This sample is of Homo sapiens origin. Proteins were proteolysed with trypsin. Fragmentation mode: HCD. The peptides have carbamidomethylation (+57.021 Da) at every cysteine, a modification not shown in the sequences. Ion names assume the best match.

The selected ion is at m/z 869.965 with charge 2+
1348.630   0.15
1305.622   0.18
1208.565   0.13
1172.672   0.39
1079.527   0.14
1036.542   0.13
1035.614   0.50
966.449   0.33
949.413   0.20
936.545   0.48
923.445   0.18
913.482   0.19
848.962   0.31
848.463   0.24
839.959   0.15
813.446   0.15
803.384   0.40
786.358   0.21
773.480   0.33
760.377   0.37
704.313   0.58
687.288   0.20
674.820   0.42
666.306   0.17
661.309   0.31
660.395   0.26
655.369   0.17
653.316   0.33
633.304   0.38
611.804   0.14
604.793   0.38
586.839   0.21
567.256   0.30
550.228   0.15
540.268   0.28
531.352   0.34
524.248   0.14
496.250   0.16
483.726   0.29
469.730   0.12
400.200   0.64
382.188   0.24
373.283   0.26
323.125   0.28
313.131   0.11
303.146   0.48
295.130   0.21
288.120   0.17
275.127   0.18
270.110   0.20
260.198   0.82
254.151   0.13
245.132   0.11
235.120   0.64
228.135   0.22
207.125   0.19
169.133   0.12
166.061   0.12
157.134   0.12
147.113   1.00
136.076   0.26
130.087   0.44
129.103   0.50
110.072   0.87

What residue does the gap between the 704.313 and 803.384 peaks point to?
For a gap of 99.071, the match is valine (V), with residue mass 99.068.

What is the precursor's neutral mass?
It is 1737.915 Da, since (m/z − 1.00728) × 2 gives that value.

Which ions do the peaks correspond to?
y1 (147.113), y2 (260.198), y3 (373.283), y5 (531.352), y6 (660.395), y7 (773.480), y8 (936.545), y9 (1035.614), y10 (1172.672), y10++ (586.839), y11++ (655.369), b2 (228.135), b5 (567.256), b6 (704.313), b7 (803.384), b8 (966.449), b8++ (483.726), b9 (1079.527), b9++ (540.268), b10 (1208.565), b10++ (604.793), b11++ (633.304), y1-H2O (129.103), y1-NH3 (130.087), b12-H2O (1348.630), b12-H2O++ (674.820), internal-EGT-H2O (270.110), internal-HH (275.127), internal-EGT (288.120), internal-HVY (400.200), imm. H (110.072), imm. Y (136.076)

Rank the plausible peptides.
[Carbamyl]-ALSDHHVYLEGTLLK
Estimated probability: 0.99

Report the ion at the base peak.
The peak at m/z 147.113 is the ion y1, which here means the last residue (K), charge 1+.

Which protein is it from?
Fructose-bisphosphate aldolase C (ALDOC, P09972), residues 216 to 230.

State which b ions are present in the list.
b2, b5, b6, b7, b8, b9, b10 and b11.